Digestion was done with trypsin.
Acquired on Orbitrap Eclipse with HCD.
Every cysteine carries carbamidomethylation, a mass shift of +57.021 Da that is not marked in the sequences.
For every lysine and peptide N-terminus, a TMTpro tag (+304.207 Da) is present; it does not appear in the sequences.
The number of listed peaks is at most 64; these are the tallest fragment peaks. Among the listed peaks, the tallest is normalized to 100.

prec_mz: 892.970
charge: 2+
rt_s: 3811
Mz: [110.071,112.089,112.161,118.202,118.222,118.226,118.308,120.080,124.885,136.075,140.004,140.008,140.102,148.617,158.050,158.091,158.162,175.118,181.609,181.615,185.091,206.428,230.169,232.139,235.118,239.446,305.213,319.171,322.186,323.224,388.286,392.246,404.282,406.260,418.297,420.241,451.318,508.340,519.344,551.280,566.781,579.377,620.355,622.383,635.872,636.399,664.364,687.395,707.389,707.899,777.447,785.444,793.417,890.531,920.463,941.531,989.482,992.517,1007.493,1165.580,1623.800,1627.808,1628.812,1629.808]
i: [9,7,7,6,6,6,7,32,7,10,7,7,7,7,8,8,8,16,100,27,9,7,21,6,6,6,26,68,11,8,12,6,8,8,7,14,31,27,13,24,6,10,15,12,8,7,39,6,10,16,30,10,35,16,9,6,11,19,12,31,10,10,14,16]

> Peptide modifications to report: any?
Negative.

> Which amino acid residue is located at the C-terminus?
It is arginine (R).

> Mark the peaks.
120.080 is imm. F, 158.091 is y1-NH3, 175.118 is y1, 232.139 is y2, 305.213 is whole tag, 319.171 is y3, 392.246 is b1, 620.355 is b3, 707.389 is b4, 793.417 is y7, 992.517 is b7, 1165.580 is y11

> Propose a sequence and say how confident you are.
SLDSLGDVFLDSGR
Confidence: confident